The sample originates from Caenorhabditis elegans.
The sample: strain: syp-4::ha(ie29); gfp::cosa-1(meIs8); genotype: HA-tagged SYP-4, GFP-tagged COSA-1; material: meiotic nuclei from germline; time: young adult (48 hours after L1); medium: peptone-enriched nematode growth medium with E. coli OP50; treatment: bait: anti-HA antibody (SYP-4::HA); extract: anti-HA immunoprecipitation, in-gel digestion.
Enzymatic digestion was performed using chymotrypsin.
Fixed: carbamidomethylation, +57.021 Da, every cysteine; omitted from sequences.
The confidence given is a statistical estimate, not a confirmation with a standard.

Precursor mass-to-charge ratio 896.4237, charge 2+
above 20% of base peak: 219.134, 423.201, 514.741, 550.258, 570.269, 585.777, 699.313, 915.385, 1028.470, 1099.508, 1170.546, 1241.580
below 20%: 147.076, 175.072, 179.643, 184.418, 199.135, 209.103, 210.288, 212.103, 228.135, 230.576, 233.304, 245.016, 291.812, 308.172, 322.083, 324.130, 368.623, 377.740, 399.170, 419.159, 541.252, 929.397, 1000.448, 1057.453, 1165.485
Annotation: y2 +SL at 219.134, b3 +VAH at 308.172, b4 +D at 423.201, b5 +F at 570.269, b6 +E at 699.313, b8 +SE at 915.385, b9 +L at 1028.470, b9^2 at 514.741, b10 +A at 1099.508, b10^2 at 550.258, b11 +A at 1170.546, b11^2 at 585.777, b12 +A at 1241.580, b10-H2O^2 at 541.252, internal SS-CO at 147.076, internal SS at 175.072, internal AH at 209.103, internal AHD at 324.130
Candidate: VAHDFESELAAAASSSSL
Conf.: 0.99
Modified residues: none | Chemical formula: C76H118N20O30 | Bond coverage: 10 of 17 | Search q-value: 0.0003 | Neutral mass: 1790.833 Da | Order not shown by the fragments: V1-H3, S7-E8, A13-S16, S17-L18